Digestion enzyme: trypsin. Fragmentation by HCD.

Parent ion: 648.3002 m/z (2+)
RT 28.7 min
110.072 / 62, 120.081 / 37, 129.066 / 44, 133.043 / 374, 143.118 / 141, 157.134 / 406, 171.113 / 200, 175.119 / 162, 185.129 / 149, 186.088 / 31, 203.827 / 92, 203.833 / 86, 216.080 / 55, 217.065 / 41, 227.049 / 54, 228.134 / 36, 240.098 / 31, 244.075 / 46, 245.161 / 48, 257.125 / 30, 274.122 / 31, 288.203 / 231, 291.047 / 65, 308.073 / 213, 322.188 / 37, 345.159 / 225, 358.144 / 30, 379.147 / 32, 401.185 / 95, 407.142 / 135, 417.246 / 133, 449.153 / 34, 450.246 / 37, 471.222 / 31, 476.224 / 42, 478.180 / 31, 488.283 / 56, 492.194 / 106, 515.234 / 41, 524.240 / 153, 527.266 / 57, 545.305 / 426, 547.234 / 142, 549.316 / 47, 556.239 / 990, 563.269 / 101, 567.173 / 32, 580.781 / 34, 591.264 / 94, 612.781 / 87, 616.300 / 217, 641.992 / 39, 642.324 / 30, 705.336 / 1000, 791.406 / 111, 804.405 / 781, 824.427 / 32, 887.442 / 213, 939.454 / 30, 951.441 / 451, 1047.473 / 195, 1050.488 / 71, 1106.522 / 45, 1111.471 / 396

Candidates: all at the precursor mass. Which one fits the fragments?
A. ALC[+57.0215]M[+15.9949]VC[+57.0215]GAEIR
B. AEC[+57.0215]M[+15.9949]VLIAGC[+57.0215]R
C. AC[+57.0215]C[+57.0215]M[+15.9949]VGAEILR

Answer A: ALC[+57.0215]M[+15.9949]VC[+57.0215]GAEIR. Matches among the b and y ions: 16 for A, 2 for B and 3 for C.

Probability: 99%
Peak identities:
- 129.066: GA internal
- 133.043: imm(C(cam))
- 157.134: a(2)
- 175.119: y(1)
- 185.129: b(2)
- 274.122: LC[+57.0215] internal
- 288.203: y(2)
- 308.073: C[+57.0215]M[+15.9949] internal
- 345.159: b(3)
- 407.142: C[+57.0215]M[+15.9949]V internal
- 417.246: y(3)
- 476.224: y(8)^2
- 488.283: y(4)
- 492.194: b(4)
- 524.240: y(9)-CH4SO^2
- 527.266: b(5)-CH4SO
- 545.305: y(5)
- 547.234: y(9)-H2O^2
- 556.239: y(9)^2
- 563.269: a(5)
- 567.173: C[+57.0215]M[+15.9949]VC[+57.0215] internal
- 580.781: y(10)-CH4SO^2
- 591.264: b(5)
- 612.781: y(10)^2
- 616.300: precursor-CH4SO^2
- 705.336: y(6)
- 804.405: y(7)
- 887.442: y(8)-CH4SO
- 951.441: y(8)
- 1047.473: y(9)-CH4SO
- 1111.471: y(9)